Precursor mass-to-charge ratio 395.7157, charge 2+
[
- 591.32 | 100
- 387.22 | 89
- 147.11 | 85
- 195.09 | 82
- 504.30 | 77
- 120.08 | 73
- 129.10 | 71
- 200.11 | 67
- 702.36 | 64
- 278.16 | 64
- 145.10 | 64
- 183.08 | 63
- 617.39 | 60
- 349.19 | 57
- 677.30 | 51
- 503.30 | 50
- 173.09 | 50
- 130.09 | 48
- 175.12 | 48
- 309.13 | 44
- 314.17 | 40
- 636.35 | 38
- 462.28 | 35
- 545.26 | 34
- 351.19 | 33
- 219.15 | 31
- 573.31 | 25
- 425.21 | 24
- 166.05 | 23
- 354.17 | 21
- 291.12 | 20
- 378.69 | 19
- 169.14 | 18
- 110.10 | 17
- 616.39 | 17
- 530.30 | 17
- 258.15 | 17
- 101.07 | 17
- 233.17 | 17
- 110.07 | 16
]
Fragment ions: y(1) +K at 147.11; y(2) +M at 278.16; y(3) +A at 349.19; y(4) +L at 462.28; y(5) +E at 591.32; b(2) +AQ at 200.11; y(1)-H2O at 129.10; y(1)-NH3 at 130.09; y(5)-H2O at 573.31; y(6)-NH3 at 702.36; y(6)-H2O^2 at 351.19; b(2)-NH3 at 183.08; b(4)-NH3 at 425.21; internal-ELA at 314.17; Imm-Q at 101.07
Sequence: AQELAMK
Estimated probability: 99%
Calculated mass: 789.4055 Da | Precursor error: +14.4 ppm | Matched intensity: 45% | Backbone bonds with an ion: 5 of 6 | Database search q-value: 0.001 | Observed mass: 789.417 Da

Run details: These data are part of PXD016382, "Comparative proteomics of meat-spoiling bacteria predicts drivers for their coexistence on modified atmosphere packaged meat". Experimental condition: material: bacterial cells; medium: meat simulation medium; time: exponential growth phase. The protein sample was treated with trypsin for digestion. MS/MS on Q Exactive HF-X, fragmentation by HCD.